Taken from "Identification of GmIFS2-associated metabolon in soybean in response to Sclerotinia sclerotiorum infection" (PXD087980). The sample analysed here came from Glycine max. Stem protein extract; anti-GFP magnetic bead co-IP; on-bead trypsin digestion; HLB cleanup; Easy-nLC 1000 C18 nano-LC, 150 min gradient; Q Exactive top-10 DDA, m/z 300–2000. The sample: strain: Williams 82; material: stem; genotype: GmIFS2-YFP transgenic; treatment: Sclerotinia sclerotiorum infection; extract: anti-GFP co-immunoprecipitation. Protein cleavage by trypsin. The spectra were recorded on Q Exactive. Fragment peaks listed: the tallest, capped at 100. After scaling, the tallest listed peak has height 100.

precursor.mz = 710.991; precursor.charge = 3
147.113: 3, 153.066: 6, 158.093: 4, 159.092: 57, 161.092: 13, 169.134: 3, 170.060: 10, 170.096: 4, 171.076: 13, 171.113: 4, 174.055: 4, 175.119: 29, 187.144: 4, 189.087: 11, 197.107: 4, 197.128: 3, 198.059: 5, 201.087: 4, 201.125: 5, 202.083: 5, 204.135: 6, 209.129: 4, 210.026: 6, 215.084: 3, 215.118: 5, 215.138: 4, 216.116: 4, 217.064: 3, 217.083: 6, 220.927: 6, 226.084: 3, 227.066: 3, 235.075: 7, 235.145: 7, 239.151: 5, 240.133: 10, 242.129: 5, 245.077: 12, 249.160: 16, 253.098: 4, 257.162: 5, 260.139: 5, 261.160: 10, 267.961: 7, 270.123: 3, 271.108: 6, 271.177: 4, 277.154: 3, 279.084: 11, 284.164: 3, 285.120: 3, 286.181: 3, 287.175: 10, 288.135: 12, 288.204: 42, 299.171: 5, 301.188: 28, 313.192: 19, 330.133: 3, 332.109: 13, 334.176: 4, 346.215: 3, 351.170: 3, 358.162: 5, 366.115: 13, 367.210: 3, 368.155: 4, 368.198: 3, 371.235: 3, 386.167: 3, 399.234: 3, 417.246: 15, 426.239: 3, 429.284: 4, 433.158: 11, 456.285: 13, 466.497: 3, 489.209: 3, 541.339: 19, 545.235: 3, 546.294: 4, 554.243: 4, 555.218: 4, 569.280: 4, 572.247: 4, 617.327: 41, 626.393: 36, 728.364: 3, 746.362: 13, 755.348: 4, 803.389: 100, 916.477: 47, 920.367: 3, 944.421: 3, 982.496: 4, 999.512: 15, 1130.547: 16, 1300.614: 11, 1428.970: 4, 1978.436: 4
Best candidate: WTNSTISM[+15.9949]MM[+15.9949]LGEAEEIR (45%) / WTNSTISM[+15.9949]M[+15.9949]MLGEAEEIR (30%) / WTNSTISMM[+15.9949]M[+15.9949]LGEAEEIR (25%)
Localization is not certain.
Observed mass: 2129.951 Da
Matched peaks, assuming the first: 175.119 y1 | 288.204 y2 | 417.246 y3 | 209.129 y3++ | 546.294 y4 | 617.327 y5 | 746.362 y6 | 803.389 y7 | 916.477 y8 | 288.135 b2 | 489.209 b4 | 158.093 y1-NH3 | 271.177 y2-NH3 | 399.234 y3-H2O | 728.364 y6-H2O | 999.512 y9-CH4SO | 1130.547 y10-CH4SO | 270.123 b2-H2O | 572.247 b5-H2O | 260.139 a2 | 161.092 int ST-CO | 171.076 int ST-H2O | 171.113 int LG | 187.144 int TI-CO | 189.087 int ST | 197.128 int TI-H2O | 201.087 int EA | 201.125 int IS | 202.083 int NS | 215.138 int TI | 217.064 int SM[+15.9949]-H2O | 235.075 int SM[+15.9949] | 279.084 int M[+15.9949]M | 330.133 int EAE | 366.115 int SM[+15.9949]M | 159.092 imm W